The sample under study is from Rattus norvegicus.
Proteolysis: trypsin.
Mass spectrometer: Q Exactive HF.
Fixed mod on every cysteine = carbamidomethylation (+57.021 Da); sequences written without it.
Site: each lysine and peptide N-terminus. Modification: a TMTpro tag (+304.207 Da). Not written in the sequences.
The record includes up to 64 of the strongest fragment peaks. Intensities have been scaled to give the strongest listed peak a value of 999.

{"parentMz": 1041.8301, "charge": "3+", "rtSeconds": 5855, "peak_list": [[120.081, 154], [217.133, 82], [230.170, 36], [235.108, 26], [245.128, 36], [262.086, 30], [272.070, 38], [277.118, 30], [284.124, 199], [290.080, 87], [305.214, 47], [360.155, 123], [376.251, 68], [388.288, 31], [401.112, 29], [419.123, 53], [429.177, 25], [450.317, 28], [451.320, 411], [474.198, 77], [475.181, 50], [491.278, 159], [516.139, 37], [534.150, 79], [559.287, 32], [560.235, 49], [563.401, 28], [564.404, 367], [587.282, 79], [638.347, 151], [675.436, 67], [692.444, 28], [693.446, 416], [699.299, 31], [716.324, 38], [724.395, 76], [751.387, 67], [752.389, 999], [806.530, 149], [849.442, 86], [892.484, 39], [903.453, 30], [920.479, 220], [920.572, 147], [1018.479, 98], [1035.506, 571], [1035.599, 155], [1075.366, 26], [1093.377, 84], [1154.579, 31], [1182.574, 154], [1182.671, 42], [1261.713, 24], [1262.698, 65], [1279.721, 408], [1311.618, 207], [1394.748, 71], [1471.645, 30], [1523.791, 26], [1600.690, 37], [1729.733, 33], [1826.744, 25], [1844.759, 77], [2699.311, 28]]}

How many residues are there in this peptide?
The peptide is 21 residues long.

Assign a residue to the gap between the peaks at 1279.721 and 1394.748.
The interval measures 115.027 and matches aspartate (D), residue mass 115.027.

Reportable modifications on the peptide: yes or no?
No, there is none to report.

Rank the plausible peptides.
ADFNPADFECEEDPFDNLELK
Estimated confidence: firm, 99%

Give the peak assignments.
y1 = 451.320, y2 = 564.404, y3 = 693.446, y4 = 806.530, y5 = 920.572, y6 = 1035.599, y7 = 1182.671, y8 = 1279.721, y9 = 1394.748, y10 = 1523.791, b1 = 376.251, b2 = 491.278, b3 = 638.347, b4 = 752.389, b5 = 849.442, b6 = 920.479, b7 = 1035.506, b8 = 1182.574, b9 = 1311.618, b10 = 1471.645, b11 = 1600.690, b12 = 1729.733, b13 = 1844.759, y3-H2O = 675.436, y8-H2O = 1261.713, y8-NH3 = 1262.698, b6-NH3 = 903.453, b7-NH3 = 1018.479, b13-H2O = 1826.744, a4 = 724.395, a6 = 892.484, a8 = 1154.579, internal PF-CO = 217.133, internal PF = 245.128, internal EC-CO = 262.086, internal EC-H2O = 272.070, internal FE = 277.118, internal PAD = 284.124, internal EC = 290.080, internal DPF = 360.155, internal ECE-H2O = 401.112, internal ECE = 419.123, internal DFNP = 474.198, internal DPFD = 475.181, internal CEED = 534.150, internal PADFE = 560.235, internal PFDNL = 587.282, internal PFDNLE = 716.324, imm. F = 120.081, tag ion = 305.214

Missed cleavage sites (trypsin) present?
None.

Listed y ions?
y1, y2, y3, y4, y5, y6, y7, y8, y9 and y10.

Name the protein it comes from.
Ubiquitin-associated protein 1 (Ubap1, Q5XIS7), residues 152 to 172.

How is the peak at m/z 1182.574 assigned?
The identity of the m/z 1182.574 peak is b8: the first 8 residues (ADFNPADF), charge 1+.